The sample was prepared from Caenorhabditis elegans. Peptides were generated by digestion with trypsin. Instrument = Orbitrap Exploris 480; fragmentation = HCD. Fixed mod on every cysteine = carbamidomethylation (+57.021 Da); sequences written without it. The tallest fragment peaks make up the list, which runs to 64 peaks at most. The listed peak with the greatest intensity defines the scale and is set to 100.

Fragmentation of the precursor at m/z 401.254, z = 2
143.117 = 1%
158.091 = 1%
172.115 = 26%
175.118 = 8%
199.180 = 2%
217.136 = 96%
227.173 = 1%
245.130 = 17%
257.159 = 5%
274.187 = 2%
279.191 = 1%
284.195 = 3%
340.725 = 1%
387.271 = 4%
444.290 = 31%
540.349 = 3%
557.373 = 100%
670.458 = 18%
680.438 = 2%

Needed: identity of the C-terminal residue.
R (arginine).

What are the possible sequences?
MILGIVR - 0.99

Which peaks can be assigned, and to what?
557.373 y5; 217.136 a2; 444.290 y4; 670.458 y6; 245.130 b2; 175.118 y1; 257.159 y2-NH3; 387.271 y3; 540.349 y5-NH3; 284.195 int(ILG); 199.180 int(IL-CO); 274.187 y2; 227.173 int(IL); 158.091 y1-NH3; 279.191 y5++

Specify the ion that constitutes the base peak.
The identity of the m/z 557.373 peak is y5: the last 5 residues (LGIVR), charge 1+.

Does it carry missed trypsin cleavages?
None present.

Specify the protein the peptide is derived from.
DNA replication licensing factor MCM7 (mcm-7, O16297), residues 615 to 621.